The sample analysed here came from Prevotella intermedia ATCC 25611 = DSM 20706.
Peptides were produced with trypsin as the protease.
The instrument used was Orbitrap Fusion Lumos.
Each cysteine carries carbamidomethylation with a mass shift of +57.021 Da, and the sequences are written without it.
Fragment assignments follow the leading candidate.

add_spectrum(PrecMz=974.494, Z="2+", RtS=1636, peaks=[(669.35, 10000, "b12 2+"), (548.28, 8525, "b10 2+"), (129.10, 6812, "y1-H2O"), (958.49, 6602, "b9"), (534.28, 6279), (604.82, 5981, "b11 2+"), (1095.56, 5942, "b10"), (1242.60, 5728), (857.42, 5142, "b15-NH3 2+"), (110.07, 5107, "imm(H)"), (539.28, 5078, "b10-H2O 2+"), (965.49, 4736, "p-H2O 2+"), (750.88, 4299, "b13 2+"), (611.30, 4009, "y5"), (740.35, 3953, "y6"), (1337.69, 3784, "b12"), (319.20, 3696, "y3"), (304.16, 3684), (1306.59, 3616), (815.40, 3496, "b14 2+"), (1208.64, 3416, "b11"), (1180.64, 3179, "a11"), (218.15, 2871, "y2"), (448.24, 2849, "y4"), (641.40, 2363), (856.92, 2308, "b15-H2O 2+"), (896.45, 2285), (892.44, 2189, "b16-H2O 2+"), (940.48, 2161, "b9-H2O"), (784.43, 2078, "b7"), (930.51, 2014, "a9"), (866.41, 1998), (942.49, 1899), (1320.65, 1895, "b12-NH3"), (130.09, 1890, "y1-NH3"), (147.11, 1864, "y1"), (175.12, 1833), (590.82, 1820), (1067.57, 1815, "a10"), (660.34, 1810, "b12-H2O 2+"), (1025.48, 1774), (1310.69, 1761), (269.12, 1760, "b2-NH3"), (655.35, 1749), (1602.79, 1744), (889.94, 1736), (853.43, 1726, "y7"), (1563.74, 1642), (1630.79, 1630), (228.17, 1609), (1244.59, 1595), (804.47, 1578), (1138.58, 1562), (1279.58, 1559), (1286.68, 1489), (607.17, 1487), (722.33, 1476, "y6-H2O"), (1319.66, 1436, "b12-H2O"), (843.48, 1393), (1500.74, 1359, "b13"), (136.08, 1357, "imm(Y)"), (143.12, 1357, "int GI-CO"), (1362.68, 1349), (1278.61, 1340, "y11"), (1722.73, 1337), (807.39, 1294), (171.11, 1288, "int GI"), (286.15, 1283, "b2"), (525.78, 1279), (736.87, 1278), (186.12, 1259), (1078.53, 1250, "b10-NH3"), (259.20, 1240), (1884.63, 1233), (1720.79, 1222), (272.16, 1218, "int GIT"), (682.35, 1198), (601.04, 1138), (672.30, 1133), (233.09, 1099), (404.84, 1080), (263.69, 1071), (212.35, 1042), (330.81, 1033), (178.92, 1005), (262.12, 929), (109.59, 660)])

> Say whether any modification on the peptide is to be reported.
No modifications to list.

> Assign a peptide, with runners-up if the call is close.
ERGITINSSHIEYETAK
Confidence: very high, 99%